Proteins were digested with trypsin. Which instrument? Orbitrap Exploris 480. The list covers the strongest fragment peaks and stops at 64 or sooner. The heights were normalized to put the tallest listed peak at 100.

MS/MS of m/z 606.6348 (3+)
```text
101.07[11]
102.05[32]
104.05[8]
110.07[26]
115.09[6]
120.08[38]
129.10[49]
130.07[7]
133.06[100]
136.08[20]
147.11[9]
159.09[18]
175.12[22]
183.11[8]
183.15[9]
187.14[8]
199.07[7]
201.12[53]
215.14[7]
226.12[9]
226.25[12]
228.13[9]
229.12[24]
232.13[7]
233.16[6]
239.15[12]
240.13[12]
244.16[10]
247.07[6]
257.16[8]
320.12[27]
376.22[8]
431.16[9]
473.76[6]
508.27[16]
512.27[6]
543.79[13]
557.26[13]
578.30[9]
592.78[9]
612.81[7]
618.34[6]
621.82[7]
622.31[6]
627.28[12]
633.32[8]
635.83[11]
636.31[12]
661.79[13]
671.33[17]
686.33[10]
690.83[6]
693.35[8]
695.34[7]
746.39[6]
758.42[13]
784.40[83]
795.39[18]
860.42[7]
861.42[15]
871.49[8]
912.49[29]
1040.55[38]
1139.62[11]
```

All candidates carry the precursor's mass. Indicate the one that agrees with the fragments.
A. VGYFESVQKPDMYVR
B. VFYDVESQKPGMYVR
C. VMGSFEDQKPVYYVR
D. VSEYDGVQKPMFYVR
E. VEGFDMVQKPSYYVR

E, namely VEGFDMVQKPSYYVR. Matched fragment ions of the b and y series: 1 for A, 1 for B, 1 for C, 1 for D and 9 for E.

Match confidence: very high
Assigned peaks: 101.07 Q immonium, 102.05 E immonium, 104.05 M immonium, 120.08 F immonium, 136.08 Y immonium, 175.12 y1, 201.12 a2, 229.12 b2, 257.16 y2-NH3, 320.12 int(GFD), 512.27 y8-NH3++, 635.83 y10++, 693.35 y11++, 784.40 y6, 795.39 y13++, 912.49 y7, 1040.55 y8, 1139.62 y9